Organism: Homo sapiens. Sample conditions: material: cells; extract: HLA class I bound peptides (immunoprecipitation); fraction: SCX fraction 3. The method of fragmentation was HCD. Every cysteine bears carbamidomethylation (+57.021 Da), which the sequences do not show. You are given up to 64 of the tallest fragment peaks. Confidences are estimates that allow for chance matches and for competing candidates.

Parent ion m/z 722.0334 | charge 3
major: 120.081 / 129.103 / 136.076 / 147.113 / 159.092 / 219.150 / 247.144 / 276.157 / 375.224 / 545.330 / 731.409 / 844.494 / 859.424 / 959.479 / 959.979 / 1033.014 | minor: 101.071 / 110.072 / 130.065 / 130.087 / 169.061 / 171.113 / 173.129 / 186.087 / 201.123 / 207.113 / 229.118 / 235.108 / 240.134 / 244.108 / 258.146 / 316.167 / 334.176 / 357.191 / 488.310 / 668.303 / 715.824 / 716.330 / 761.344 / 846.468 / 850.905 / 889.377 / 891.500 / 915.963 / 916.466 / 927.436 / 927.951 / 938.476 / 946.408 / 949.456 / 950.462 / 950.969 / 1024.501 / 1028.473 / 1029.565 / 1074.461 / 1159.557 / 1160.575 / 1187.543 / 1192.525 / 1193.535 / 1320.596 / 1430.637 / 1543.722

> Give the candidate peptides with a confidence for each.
{"VFSICRGEGEGQIWGLVEK": "confident"}

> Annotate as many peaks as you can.
Q immonium at 101.071; F immonium at 120.081; y1-H2O at 129.103; y1-NH3 at 130.087; y1 at 147.113; W immonium at 159.092; internal GL at 171.113; internal SI-CO at 173.129; internal GQ at 186.087; internal SI at 201.123; internal FS-CO at 207.113; a2 at 219.150; internal VE at 229.118; internal FS at 235.108; internal WG at 244.108; b2 at 247.144; y2-H2O at 258.146; y2 at 276.157; b3-H2O at 316.167; b3 at 334.176; internal IWG at 357.191; y3 at 375.224; y4 at 488.310; y5 at 545.330; y6 at 731.409; y7 at 844.494; y15-NH3^2+ at 850.905; y15^2+ at 859.424; y16^2+ at 915.963; y16^2+ M+1 at 916.466; b8 at 949.456; b8 M+1 at 950.462; y17-NH3^2+ at 950.969; y17^2+ at 959.479; y17^2+ M+1 at 959.979; y18-NH3^2+ at 1024.501; y9 at 1029.565; y18^2+ at 1033.014; b12 at 1320.596

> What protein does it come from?
Nestin (NES, P48681), residues 489 to 507.